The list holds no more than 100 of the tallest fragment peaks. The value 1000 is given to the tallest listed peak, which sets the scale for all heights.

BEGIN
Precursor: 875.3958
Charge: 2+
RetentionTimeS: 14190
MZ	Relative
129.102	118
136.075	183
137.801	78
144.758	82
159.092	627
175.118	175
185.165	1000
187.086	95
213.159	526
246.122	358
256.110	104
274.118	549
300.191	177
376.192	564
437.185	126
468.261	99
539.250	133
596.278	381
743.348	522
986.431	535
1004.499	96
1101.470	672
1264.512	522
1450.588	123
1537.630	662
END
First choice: LVSWYDNEFGYSNR
ID confidence: 0.99
Modifications: none
Precursor mass error: -1.4 ppm
Explained intensity: 92%
Cleavages seen: 10 of 13
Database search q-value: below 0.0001
Protein match: Glyceraldehyde-3-phosphate dehydrogenase (TRIADDRAFT_64020, B3RZS0)
Protein positions: 310-323
Observed mass: 1748.777 Da
Stretches of unproven order: L1-V2, N7-E8, S12-N13
Annotated peaks: a2 at 185.17 | y9 at 1101.47 | y12 at 1537.63 | immonium W at 159.09 | y3 at 376.19 | int SW at 274.12 | y8 at 986.43 | b2 at 213.16 | y10 at 1264.51 | y6 at 743.35 | y5 at 596.28 | int SW-CO at 246.12 | immonium Y at 136.08 | b3 at 300.19 | y1 at 175.12 | y4 at 539.25 | y11 at 1450.59 | b4-H2O at 468.26

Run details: The sample originates from Trichoplax sp. H2. Peptides were generated by digestion with trypsin. Instrument = Q Exactive; fragmentation = HCD.